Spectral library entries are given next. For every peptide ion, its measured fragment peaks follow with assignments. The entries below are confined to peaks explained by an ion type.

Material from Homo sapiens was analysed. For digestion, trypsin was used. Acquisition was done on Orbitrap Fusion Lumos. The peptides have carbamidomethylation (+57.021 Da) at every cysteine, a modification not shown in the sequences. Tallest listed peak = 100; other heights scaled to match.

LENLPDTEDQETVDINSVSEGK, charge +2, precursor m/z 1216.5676
204.133[32] (y2); 215.138[16] (a2); 243.133[52] (b2); 357.177[100] (b3); 420.207[69] (y4); 606.315[20] (y6); 686.263[19] (internal-PDTEDQ); 720.349[57] (y7);
833.438[35] (y8); 948.464[60] (y9); 1148.578[41] (y11); 1277.618[29] (y12); 1405.680[33] (y13); 1520.711[30] (y14); 1962.887[34] (y18)
Estimated probability: 0.99

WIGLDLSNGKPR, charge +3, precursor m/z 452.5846
159.091[50] (W immonium); 175.119[19] (y1); 255.149[37] (y2-NH3); 272.174[100] (y2); 286.140[31] (internal-GLD); 386.228[14] (y7^2); 399.223[10] (internal-IGLD); 443.741[15] (y8^2);
457.287[18] (y4); 528.793[26] (y10^2); 571.331[27] (y5); 641.339[12] (y6-NH3); 658.363[69] (y6); 771.449[22] (y7); 886.472[39] (y8)
Estimated probability: 0.99